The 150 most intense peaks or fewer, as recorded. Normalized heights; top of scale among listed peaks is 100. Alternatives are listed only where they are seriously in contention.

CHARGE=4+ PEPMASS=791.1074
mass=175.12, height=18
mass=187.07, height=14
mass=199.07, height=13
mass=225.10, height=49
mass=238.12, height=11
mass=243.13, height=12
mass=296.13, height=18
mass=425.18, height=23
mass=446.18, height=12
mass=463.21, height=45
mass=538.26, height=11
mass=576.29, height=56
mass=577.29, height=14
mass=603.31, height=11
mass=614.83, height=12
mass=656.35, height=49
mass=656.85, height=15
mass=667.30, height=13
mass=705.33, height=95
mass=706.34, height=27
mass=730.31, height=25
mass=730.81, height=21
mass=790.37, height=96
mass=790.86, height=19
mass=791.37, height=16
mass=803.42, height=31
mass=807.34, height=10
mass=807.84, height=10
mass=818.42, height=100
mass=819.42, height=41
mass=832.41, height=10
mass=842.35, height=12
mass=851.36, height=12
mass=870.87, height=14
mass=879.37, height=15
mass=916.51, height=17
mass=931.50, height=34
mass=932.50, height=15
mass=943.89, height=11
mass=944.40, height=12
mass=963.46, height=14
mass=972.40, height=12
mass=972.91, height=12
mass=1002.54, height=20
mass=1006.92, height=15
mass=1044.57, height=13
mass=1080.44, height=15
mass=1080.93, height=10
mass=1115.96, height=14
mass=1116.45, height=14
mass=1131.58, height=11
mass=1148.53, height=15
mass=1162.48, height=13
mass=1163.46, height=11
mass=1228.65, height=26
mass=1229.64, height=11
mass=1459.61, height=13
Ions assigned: y(1) +R 175.12 | y(3) +C[Carbamidomethyl]Q 463.21 | y(4) +I 576.29 | y(5) +E 705.33 | y(6) +L 818.42 | y(7) +L 931.50 | y(8) +A 1002.54 | y(9) +E 1131.58 | b(2) +SH 225.10 | b(3) +A 296.13 | b(4) +E 425.18 | b(5) +L 538.26 | b(6) +E 667.30 | b(11) 1162.48 | b(14) +PEA 1459.61 | b(14)++ 730.31 | b(16)++ +PG 807.34 | b(18)++ +SG 879.37 | b(19)++ +E 943.89 | b(20)++ +G 972.40 | b(22)++ +SE 1080.44 | b(23)++ +A 1115.96 | y(3)-NH3 446.18 | b(17)-NH3++ 842.35 | b(21)-H2O++ 1006.92 | internal EG 187.07 | internal EL 243.13 | y(4) iso1 577.29 | y(5) iso1 706.34 | b(14)++ iso1 730.81 | b(16)++ iso1 807.84 | y(6) iso1 819.42 | y(7) iso1 932.50 | b(19)++ iso1 944.40 | b(20)++ iso1 972.91 | b(23)++ iso1 1116.45
Best match: SHAELEGN[Deamidated]GEHPEAPGSGEGSEALLEIC[Carbamidomethyl]QR
Estimated confidence: high
Other contenders: none
Modified residues: deamidation on N8 and carbamidomethylation on C28
Precursor mass error: +0.0 ppm
Bonds covered: 19 of 29
From protein: DNA polymerase subunit gamma-2 (POLG2, Q9UHN1)
Position in protein: 46-75
Organism: Homo sapiens
Observed mass: 3160.400 Da

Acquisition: The sample material stems from Homo sapiens. Experimental condition: clinical group: histologically normal; time: adult; material: testis; extract: basic reversed-phase peptide fractionation; method: basic reversed-phase fractionation, LTQ Orbitrap Elite; fraction: 20. Proteolysis was carried out with trypsin. Fragmentation was done with HCD.